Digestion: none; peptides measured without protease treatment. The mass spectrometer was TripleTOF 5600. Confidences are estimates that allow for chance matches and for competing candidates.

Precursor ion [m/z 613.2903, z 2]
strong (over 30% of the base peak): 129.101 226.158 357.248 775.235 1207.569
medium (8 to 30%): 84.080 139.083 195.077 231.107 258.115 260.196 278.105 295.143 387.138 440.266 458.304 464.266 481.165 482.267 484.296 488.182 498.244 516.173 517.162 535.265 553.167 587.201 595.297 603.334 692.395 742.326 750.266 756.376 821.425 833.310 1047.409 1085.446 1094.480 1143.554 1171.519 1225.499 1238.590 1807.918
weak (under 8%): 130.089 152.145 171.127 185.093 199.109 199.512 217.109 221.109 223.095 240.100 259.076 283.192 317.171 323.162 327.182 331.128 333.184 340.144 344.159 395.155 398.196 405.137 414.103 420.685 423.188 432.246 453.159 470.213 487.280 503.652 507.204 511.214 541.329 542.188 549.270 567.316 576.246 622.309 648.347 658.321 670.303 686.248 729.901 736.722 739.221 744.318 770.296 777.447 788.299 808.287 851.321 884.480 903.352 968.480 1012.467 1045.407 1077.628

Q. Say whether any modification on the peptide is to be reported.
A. Yes, the peptide has oxidation on M3.

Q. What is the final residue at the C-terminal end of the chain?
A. Leucine or isoleucine, i.e. L/I.

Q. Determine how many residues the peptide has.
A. 10 residues in total.

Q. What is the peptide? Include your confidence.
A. QEM(ox)EAYTPKL
Confidence: 0.90

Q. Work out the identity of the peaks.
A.
* 260.196 = y2
* 357.248 = y3
* 458.304 = y4
* 692.395 = y6
* 821.425 = y7
* 968.480 = y8
* 549.270 = y9++
* 405.137 = b3
* 1094.480 = b9
* 240.100 = b2-H2O
* 387.138 = b3-H2O
* 516.173 = b4-H2O
* 517.162 = b4-NH3
* 750.266 = b6-H2O
* 851.321 = b7-H2O
* 84.080 = Imm-K-NH3

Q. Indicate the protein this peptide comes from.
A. General transcription factor IIH subunit 1 (GTF2H1, P32780), residues 409 to 418.

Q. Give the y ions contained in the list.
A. y2, y3, y4, y6, y7, y8 and y9.

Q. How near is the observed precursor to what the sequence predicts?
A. -2.9 ppm, based on a calculated m/z of 613.2921.

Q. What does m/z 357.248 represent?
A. m/z 357.248 corresponds to y3, i.e. the last 3 residues (PKL), charge 1+.